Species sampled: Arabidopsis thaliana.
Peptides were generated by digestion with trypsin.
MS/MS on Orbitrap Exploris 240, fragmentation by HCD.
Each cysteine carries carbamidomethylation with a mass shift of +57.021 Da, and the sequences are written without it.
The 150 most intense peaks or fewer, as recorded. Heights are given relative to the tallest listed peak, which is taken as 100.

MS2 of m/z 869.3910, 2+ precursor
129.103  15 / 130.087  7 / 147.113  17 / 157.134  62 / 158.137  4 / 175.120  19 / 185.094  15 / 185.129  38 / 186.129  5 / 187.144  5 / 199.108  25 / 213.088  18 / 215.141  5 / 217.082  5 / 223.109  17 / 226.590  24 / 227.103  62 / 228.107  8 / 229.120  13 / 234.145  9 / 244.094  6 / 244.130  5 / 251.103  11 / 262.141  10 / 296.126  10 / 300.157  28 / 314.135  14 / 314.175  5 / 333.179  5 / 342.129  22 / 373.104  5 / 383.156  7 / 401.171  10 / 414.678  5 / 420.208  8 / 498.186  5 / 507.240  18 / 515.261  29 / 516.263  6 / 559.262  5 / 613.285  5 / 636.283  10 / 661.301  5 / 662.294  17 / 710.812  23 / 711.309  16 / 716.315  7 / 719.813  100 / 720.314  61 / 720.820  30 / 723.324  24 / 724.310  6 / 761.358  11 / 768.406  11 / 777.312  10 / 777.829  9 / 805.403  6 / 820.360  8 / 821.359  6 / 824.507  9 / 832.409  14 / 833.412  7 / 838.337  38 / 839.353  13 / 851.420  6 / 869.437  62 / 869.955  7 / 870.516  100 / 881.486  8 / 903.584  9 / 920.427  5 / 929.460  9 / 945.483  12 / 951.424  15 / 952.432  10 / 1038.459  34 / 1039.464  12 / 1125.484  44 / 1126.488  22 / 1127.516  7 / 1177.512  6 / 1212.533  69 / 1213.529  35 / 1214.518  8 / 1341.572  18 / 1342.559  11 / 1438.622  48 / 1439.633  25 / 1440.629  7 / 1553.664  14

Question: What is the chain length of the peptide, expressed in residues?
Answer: The peptide has 17 residues.

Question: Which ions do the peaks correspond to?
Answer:
| m/z | ion |
|---|---|
| 129.103 | y1-H2O |
| 130.087 | y1-NH3 |
| 147.113 | y1 |
| 157.134 | a2 |
| 158.137 | a2 isotope |
| 185.094 | internal-DP-CO |
| 185.129 | b2 |
| 199.108 | internal-PE-CO |
| 213.088 | internal-DP |
| 217.082 | internal-ES |
| 227.103 | internal-PE |
| 228.107 | internal-PE isotope |
| 229.120 | internal-LD |
| 244.130 | y2-H2O |
| 262.141 | y2 |
| 296.126 | internal-PES-H2O |
| 300.157 | b3 |
| 314.135 | internal-PES |
| 333.179 | y3 |
| 342.129 | internal-DPE |
| 420.208 | y4 |
| 507.240 | y5 |
| 613.285 | b6 |
| 636.283 | y6 |
| 662.294 | y13-H2O++ |
| 710.812 | y14-H2O++ |
| 711.309 | y14-H2O++ isotope |
| 719.813 | y14++ |
| 720.314 | y14++ isotope |
| 720.820 | y14++ 2nd isotope |
| 723.324 | y7 |
| 777.312 | y15++ |
| 838.337 | y8 |
| 951.424 | y9 |
| 952.432 | y9 isotope |
| 1038.459 | y10 |
| 1039.464 | y10 isotope |
| 1125.484 | y11 |
| 1126.488 | y11 isotope |
| 1212.533 | y12 |
| 1213.529 | y12 isotope |
| 1341.572 | y13 |
| 1438.622 | y14 |
| 1439.633 | y14 isotope |
| 1440.629 | y14 2nd isotope |
| 1553.664 | y15 |

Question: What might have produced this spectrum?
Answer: {"ALDPESSSLDSESSADK": "very high"}

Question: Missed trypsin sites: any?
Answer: No site was missed.